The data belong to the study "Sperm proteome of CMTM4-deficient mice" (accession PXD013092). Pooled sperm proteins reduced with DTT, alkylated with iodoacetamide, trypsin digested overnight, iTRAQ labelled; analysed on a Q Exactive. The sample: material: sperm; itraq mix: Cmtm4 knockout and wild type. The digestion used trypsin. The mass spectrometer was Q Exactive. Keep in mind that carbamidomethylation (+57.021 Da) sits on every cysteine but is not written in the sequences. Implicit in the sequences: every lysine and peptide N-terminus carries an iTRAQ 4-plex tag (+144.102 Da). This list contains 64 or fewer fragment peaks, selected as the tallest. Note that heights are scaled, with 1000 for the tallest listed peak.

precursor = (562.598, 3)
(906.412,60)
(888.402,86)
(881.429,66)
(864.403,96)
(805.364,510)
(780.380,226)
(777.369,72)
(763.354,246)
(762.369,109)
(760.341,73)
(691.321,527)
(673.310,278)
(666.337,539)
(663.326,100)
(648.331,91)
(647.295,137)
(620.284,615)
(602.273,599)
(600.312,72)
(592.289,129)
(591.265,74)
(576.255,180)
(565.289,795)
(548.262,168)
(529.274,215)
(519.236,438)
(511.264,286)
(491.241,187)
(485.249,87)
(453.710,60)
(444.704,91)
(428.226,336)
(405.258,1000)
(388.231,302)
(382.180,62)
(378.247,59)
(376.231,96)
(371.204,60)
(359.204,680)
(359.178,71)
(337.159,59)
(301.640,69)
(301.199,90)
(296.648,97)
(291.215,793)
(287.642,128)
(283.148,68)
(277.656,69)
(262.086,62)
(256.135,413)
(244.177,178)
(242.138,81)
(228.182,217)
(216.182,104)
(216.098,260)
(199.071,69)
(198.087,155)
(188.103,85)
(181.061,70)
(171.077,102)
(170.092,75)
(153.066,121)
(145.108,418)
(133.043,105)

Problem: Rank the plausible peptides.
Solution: VDCTANTNTCNK [secure, 99%]

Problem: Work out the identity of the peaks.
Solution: y1 = 291.215; y2 = 405.258; y3 = 565.289; y3++ = 283.148; y4 = 666.337; y5 = 780.380; y6 = 881.429; b1 = 244.177; b2 = 359.204; b3 = 519.236; b4 = 620.284; b5 = 691.321; b6 = 805.364; b7 = 906.412; y2-NH3 = 388.231; y3-NH3 = 548.262; y4-H2O = 648.331; y5-H2O = 762.369; y5-NH3 = 763.354; y5-NH3++ = 382.180; y6-NH3 = 864.403; b4-H2O = 602.273; b5-H2O = 673.310; b7-H2O = 888.402; a1 = 216.182; a3 = 491.241; a4 = 592.289; a5 = 663.326; a6 = 777.369; NT-CO internal = 188.103; NT-H2O internal = 198.087; NT internal = 216.098; CT internal = 262.086; immonium C(cam) = 133.043; intact tag = 145.108

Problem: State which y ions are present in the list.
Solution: y1, y2, y3, y4, y5 and y6.